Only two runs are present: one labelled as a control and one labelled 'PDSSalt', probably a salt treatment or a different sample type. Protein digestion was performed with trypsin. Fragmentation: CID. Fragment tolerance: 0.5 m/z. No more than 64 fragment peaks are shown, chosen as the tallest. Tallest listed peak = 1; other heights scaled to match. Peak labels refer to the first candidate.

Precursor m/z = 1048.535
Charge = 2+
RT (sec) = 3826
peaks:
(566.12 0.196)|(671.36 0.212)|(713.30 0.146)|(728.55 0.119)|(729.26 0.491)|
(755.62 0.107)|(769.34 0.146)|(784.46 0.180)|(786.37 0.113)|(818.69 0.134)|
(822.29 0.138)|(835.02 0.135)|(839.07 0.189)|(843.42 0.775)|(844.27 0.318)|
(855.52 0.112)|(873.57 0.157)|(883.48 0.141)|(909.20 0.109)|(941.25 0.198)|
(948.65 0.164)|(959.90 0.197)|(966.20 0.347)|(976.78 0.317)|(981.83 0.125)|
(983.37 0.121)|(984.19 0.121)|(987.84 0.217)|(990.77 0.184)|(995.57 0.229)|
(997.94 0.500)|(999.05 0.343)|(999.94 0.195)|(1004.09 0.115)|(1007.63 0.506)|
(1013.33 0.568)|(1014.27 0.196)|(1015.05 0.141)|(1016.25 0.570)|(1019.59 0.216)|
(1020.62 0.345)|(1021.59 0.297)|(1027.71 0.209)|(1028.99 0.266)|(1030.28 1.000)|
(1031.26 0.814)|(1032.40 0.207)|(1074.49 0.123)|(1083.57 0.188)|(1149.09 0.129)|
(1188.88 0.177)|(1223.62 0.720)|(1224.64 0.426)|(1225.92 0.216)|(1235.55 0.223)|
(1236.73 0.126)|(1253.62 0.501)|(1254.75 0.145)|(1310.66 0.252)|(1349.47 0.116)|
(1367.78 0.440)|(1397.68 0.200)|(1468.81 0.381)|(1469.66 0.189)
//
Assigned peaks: 729.26 (y7+), 843.42 (y8+), 1013.33 (y10+), 1223.62 (y12+), 1310.66 (y13+), 1397.68 (y14+), 1468.81 (y15+), 948.65 (y19++), 786.37 (b8+), 873.57 (b9+), 1083.57 (b11+), 1253.62 (b13+), 1367.78 (b14+), 769.34 (b8-NH3+), 855.52 (b9-H2O+), 1235.55 (b13-H2O+), 671.36 (a7+), 844.27 (y8+ isotope), 1014.27 (y10+ isotope), 1224.64 (y12+ isotope), 1236.73 (b13-H2O+ isotope), 1254.75 (b13+ isotope), 1469.66 (y15+ isotope)
Matches:
1) SIENAIASSPLGINPTPDGSR | probable
Formula: C88H146N26O33 | Intensity explained: 41% | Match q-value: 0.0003 | Observed mass: 2095.055 Da | Residues the ladder does not order: S1-I2, E3-I6, P10-L11, G12-I13, P15-R21